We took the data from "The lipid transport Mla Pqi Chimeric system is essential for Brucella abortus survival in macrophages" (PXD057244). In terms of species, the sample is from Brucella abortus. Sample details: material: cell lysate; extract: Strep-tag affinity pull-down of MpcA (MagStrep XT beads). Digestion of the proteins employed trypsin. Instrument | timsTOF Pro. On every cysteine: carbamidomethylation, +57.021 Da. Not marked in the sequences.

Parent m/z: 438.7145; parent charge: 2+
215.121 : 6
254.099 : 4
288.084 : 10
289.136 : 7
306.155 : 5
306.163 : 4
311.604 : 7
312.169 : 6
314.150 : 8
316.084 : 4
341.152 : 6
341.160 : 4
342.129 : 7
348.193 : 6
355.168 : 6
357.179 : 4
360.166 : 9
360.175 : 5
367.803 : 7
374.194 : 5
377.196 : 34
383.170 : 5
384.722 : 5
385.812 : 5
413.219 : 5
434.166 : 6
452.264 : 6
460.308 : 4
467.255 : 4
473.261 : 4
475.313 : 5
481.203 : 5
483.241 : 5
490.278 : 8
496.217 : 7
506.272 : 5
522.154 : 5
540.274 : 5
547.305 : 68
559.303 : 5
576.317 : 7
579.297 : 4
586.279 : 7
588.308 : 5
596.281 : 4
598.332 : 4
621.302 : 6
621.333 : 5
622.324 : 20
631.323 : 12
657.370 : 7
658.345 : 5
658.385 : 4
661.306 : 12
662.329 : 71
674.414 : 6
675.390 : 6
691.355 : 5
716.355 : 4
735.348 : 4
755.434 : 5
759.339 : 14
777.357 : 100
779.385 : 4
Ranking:
1. VDDGIAMR, probability 0.99
Chemical formula: C35H61N11O13S
Precursor mass error: -3.0 ppm
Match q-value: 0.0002
Organism: Brucella abortus
Measured neutral mass: 875.414 Da
Fragment assignments:
288.084	int(DDG)
289.136	y2-NH3
306.163	y2
357.179	int(DGIA)
360.166	y3-NH3
377.196	y3
473.261	y4-NH3
490.278	y4
547.305	y5
662.329	y6
759.339	y7-H2O
777.357	y7